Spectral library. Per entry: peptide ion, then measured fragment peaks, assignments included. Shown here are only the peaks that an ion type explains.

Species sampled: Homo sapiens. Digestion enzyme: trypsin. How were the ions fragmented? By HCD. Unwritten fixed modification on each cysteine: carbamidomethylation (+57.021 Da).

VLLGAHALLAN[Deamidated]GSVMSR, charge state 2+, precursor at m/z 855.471
110.071 183 Imm-H
157.133 60 internal-AL-CO
175.119 82 y(1)
181.108 43 internal-AH-CO
185.128 74 internal-AL
185.164 158 a(2)
209.103 151 internal-AH
213.159 231 b(2)
262.150 55 y(2)
266.125 62 internal-GAH
322.185 55 internal-HAL
337.161 68 internal-GAHA
355.233 49 internal-LLGA
379.208 57 internal-LGAH
393.186 58 y(3)
426.309 62 a(5)
454.301 64 b(5)
563.369 208 a(6)
579.294 44 y(5)
591.361 337 b(6)
628.823 433 y(12)²⁺
634.402 135 a(7)
636.312 999 y(6)
662.400 514 b(7)
692.853 145 y(14)²⁺
733.329 51 y(7)-H2O
747.482 71 a(8)
749.394 382 y(15)²⁺
751.338 674 y(7)
775.481 399 b(8)
805.936 101 y(16)²⁺
822.375 752 y(8)
846.466 173 parent-H2O²⁺
888.566 264 b(9)
935.459 640 y(9)
959.601 176 b(10)
1048.544 796 y(10)
1074.631 190 b(11)
1119.580 742 y(11)
1256.640 324 y(12)
1327.669 53 y(13)
1384.699 169 y(14)
1497.781 72 y(15)
Confidence in the match: 99%